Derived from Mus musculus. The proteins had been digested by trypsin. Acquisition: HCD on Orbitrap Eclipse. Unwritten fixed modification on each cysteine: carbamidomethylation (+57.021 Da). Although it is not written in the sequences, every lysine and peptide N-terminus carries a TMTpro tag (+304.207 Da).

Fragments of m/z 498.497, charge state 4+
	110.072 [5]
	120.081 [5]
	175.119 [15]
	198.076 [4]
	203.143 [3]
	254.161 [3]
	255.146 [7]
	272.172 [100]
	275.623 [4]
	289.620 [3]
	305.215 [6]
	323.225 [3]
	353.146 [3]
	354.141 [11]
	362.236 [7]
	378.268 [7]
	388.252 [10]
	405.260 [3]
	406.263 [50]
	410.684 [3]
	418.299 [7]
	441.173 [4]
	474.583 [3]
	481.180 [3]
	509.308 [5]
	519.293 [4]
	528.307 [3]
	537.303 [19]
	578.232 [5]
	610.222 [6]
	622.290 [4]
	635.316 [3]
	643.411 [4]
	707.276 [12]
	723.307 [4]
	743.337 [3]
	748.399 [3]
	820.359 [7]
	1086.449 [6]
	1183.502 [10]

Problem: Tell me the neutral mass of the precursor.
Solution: From (m/z − 1.00728) × 4 we get 1989.959 Da.

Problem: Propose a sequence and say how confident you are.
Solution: TMPGGNDHEIFTDPR
How sure: near certain, 99%
Alternatives: none found

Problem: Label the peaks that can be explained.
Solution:
- 110.072: imm H
- 120.081: imm F
- 175.119: y1
- 254.161: y2-H2O
- 255.146: y2-NH3
- 272.172: y2
- 305.215: whole tag
- 378.268: a1
- 406.263: b1
- 441.173: int PGGND
- 509.308: a2
- 519.293: b2-H2O
- 537.303: b2
- 578.232: int PGGNDH
- 622.290: b9++
- 635.316: y5
- 748.399: b5

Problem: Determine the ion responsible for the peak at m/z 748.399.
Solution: The ion b5 gives the peak at m/z 748.399; it corresponds to the first 5 residues (TMPGG), charge 1+.